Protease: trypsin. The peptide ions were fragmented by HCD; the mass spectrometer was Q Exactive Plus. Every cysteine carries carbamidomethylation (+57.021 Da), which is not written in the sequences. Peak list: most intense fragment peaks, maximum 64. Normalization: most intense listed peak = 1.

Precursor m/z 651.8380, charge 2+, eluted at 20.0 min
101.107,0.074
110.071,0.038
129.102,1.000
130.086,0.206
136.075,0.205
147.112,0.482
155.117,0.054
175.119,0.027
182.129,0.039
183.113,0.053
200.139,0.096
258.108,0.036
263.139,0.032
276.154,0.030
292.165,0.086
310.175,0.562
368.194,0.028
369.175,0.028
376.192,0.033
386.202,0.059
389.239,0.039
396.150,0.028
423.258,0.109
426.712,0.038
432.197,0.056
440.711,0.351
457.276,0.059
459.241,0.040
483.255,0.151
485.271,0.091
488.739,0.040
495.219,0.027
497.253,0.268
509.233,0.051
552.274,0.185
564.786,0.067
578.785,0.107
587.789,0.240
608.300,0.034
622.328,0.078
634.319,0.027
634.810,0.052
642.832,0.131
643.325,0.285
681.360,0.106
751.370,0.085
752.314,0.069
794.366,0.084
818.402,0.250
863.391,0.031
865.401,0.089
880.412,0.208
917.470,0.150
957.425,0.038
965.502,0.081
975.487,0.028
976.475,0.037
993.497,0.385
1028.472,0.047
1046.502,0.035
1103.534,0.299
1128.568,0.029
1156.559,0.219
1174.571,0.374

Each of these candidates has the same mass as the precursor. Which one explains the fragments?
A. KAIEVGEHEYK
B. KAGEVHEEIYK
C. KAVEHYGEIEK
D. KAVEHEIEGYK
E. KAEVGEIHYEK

B, i.e. KAGEVHEEIYK. Matched ions (b and y): 11 for A, 22 for B, 10 for C, 11 for D and 11 for E.

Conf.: confident
Annotation: 129.102 = y1-H2O | 310.175 = y2 | 147.112 = y1 | 993.497 = b9 | 1174.571 = y10 | 440.711 = b8(2+) | 1103.534 = y9 | 643.325 = precursor-NH3(2+) | 497.253 = b9(2+) | 818.402 = y6 | 587.789 = y10(2+) | 1156.559 = b10 | 880.412 = b8 | 130.086 = y1-NH3 | 136.075 = immonium Y | 552.274 = y9(2+) | 917.470 = y7 | 642.832 = precursor-H2O(2+) | 423.258 = y3 | 578.785 = b10(2+) | 200.139 = b2 | 485.271 = b5 | 292.165 = y2-H2O | 751.370 = b7 | 965.502 = a9 | 622.328 = b6 | 101.107 = a1 | 386.202 = b4 | 457.276 = a5 | 432.197 = b8-NH3(2+) | 183.113 = b2-NH3 | 509.233 = int(HEEI) | 488.739 = b9-NH3(2+) | 459.241 = y7(2+) | 182.129 = b2-H2O | 110.071 = immonium H | 976.475 = b9-NH3 | 258.108 = int(AGE) | 376.192 = b7(2+) | 863.391 = b8-NH3 | 1128.568 = a10 | 975.487 = b9-H2O | 396.150 = int(HEE) | 369.175 = b4-NH3 | 368.194 = b4-H2O | 495.219 = int(EVHE)